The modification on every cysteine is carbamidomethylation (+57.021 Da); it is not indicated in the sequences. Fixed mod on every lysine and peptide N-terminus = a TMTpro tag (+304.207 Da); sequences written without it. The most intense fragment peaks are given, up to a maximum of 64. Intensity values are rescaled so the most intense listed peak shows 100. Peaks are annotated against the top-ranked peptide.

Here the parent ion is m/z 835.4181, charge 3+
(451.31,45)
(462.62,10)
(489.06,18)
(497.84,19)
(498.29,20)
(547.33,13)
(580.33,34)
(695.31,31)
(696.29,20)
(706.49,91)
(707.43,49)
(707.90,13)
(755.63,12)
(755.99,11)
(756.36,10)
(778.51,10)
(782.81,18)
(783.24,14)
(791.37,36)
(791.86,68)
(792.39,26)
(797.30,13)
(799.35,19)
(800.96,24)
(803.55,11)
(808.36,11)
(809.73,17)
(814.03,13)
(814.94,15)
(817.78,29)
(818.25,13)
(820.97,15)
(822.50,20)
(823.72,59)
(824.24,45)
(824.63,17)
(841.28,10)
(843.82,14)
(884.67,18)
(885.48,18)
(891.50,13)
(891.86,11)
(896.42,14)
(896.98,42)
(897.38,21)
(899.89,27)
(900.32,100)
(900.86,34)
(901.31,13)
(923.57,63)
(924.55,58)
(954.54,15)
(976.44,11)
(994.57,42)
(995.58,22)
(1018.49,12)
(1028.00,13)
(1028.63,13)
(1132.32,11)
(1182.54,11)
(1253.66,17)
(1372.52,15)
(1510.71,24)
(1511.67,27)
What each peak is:
* 451.31 = y1
* 580.33 = y2
* 695.31 = y3
* 897.38 = y5
* 994.57 = y6
* 497.84 = y6²⁺
* 791.86 = y11²⁺
* 547.33 = b2
* 822.50 = b4
* 923.57 = b5
* 1510.71 = b10
* 755.99 = b10²⁺
* 896.42 = b13-H2O²⁺
* 1018.49 = b15-H2O²⁺
* 995.58 = y6+i
* 1511.67 = b10+i
Peptide call: ELFQTPCTDNPTTDEK
Confidence: confident, 99%
Elemental formula: C95[13C]14H172N22[15N]4O38S
Matched intensity: 29%
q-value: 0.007
Protein's organism: Homo sapiens
Measured neutral mass: 2503.232 Da
Order not shown by the fragments: E1-L2, F3-Q4, P6-N10

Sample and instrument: Species of origin: Homo sapiens. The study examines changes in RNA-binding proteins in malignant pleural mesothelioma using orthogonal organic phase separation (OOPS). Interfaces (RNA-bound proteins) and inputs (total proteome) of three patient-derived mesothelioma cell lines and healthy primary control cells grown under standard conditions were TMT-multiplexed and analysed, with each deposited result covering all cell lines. Experimental condition: material: cultured cells; mixed conditions: mesothelioma patient-derived cell lines 7T, 8T, 13T and healthy primary control cells. Digestion was done with trypsin. Fragmentation was carried out by CID, with Orbitrap Fusion Lumos as the instrument. MS2 resolution: low (0.5 m/z tolerance).